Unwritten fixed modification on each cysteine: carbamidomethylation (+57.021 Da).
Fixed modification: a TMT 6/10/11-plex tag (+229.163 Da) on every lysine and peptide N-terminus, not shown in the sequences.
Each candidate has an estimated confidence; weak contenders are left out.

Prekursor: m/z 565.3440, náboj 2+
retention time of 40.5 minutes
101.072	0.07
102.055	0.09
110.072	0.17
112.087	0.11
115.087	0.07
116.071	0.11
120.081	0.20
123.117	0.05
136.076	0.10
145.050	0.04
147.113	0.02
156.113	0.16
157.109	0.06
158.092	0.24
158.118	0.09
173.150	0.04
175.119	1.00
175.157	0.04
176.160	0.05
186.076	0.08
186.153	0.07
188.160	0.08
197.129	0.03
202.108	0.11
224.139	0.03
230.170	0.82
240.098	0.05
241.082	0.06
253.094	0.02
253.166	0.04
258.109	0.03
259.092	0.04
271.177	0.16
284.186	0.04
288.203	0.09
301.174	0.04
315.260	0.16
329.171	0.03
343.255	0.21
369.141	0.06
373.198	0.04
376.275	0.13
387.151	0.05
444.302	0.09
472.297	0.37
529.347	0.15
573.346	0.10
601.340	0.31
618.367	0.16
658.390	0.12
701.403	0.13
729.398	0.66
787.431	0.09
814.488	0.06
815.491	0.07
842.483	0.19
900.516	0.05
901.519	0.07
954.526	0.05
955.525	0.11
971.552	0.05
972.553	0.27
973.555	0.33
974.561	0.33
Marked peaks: 175.119 = y1; 288.203 = y2; 529.347 = y4; 658.390 = y5; 787.431 = y6; 343.255 = b1; 472.297 = b2; 601.340 = b3; 729.398 = b4; 842.483 = b5; 157.109 = y1-H2O; 158.092 = y1-NH3; 271.177 = y2-NH3; 315.260 = a1; 444.302 = a2; 573.346 = a3; 701.403 = a4; 814.488 = a5; 240.098 = int(EQ-H2O); 241.082 = int(EE-H2O); 258.109 = int(EQ); 259.092 = int(EE); 369.141 = int(EEQ-H2O); 387.151 = int(EEQ); 101.072 = imm(Q); 102.055 = imm(E); 112.087 = imm(R-NH3); 230.170 = tag ion
Call: LEEQILR
How sure: 98%
Mods: only the fixed ones
Mass error: +2.6 ppm
Explained intensity: 62%
Bonds covered: 6 of 6
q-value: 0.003
From protein: PAXIP1-associated glutamate-rich protein 1A (Pagr1a, Q99L02)
Protein positions: 213-219
Organism: Mus musculus
Observed mass: 1128.673 Da

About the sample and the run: The specimen is from Mus musculus. The proteins had been digested by trypsin. Acquired on Q Exactive with HCD.